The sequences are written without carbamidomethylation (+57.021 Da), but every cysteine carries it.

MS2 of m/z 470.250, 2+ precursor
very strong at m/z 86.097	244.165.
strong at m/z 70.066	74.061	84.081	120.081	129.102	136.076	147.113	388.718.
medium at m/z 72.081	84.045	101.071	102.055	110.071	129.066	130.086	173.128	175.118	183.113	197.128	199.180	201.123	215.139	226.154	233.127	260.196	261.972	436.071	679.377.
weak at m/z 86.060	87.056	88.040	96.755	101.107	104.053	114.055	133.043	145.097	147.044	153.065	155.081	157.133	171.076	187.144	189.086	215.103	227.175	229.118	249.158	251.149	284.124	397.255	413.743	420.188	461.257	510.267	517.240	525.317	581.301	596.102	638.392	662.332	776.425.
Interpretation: YPGYQAIK (95%)
PTMs: none
Theoretical neutral mass: 938.4862 Da
Cleavages seen: 4 of 7
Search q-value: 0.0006
Protein match: Glycosyl hydrolase family 13 catalytic domain-containing protein (TRIADDRAFT_52838, B3RKN9)
Residues: 549-556
Measured neutral mass: 938.485 Da
Assignments:
m/z 70.07: immonium P
m/z 84.05: immonium Q-NH3
m/z 84.08: immonium K-NH3
m/z 86.10: immonium L/I
m/z 101.07: immonium Q
m/z 101.11: immonium K
m/z 129.10: y1-H2O+
m/z 130.09: y1-NH3+
m/z 136.08: immonium Y
m/z 147.11: y1+
m/z 233.13: a2+
m/z 260.20: y2+
m/z 388.72: y7++
m/z 420.19: int GYQA
m/z 517.24: int PGYQA
m/z 679.38: y6+
m/z 776.43: y7+

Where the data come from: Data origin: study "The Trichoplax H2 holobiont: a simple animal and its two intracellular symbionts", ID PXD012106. The sample was prepared from Trichoplax sp. H2. Digest: trypsin. These are HCD spectra acquired on Q Exactive.